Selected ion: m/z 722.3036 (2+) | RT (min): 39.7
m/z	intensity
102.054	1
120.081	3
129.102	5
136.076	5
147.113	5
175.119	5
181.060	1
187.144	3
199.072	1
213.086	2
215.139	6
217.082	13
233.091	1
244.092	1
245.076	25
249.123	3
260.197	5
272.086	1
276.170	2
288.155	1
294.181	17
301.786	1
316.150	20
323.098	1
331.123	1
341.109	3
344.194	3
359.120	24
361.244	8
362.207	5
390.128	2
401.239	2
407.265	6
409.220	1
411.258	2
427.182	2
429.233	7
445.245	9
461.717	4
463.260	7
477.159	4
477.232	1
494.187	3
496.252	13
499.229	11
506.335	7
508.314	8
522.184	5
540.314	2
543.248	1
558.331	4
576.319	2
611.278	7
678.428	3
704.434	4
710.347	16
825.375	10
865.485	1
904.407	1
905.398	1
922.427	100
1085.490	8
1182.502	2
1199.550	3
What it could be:
#1 DENYPDVDSYAR, probability 99%
Modifications: none
Theoretical neutral mass: 1442.5950 Da
Precursor mass error: -1.6 ppm
Protein: Non-repetitive nucleoporin (SMACR_01145, A0A8S8ZP08)
Taxon: Sordaria macrospora
Residues whose order the peaks leave open: D1-E2, Y10-A11
Fragment annotation:
102.054	1	E immonium
120.081	3	unknown
129.102	5	unknown
136.076	5	Y immonium
147.113	5	unknown
175.119	5	y1
181.060	1	unknown
187.144	3	unknown
199.072	1	unknown
213.086	2	PD internal
215.139	6	unknown
217.082	13	a2
233.091	1	unknown
244.092	1	EN internal
245.076	25	b2
249.123	3	unknown
260.197	5	unknown
272.086	1	unknown
276.170	2	unknown
288.155	1	unknown
294.181	17	unknown
301.786	1	unknown
316.150	20	unknown
323.098	1	unknown
331.123	1	a3
341.109	3	b3-H2O
344.194	3	unknown
359.120	24	b3
361.244	8	unknown
362.207	5	unknown
390.128	2	unknown
401.239	2	unknown
407.265	6	unknown
409.220	1	y3
411.258	2	unknown
427.182	2	PDVD internal
429.233	7	unknown
445.245	9	unknown
461.717	4	y8++
463.260	7	unknown
477.159	4	unknown
477.232	1	unknown
494.187	3	a4
496.252	13	y4
499.229	11	unknown
506.335	7	unknown
508.314	8	unknown
522.184	5	b4
540.314	2	unknown
543.248	1	y9++
558.331	4	unknown
576.319	2	unknown
611.278	7	y5
678.428	3	unknown
704.434	4	unknown
710.347	16	y6
825.375	10	y7
865.485	1	unknown
904.407	1	y8-H2O
905.398	1	y8-NH3
922.427	100	y8
1085.490	8	y9
1182.502	2	y10-NH3
1199.550	3	unknown

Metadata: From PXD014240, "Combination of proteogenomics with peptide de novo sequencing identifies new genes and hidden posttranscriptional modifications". Species: Sordaria macrospora. Recorded for this sample: strain: R19027 (wild type); genotype: wild type; genome: PRJNA391581; material: mycelium; time: 7 days; medium: BMM liquid medium; method: trypsin digestion, pH 8. Enzymatic digestion was performed using trypsin.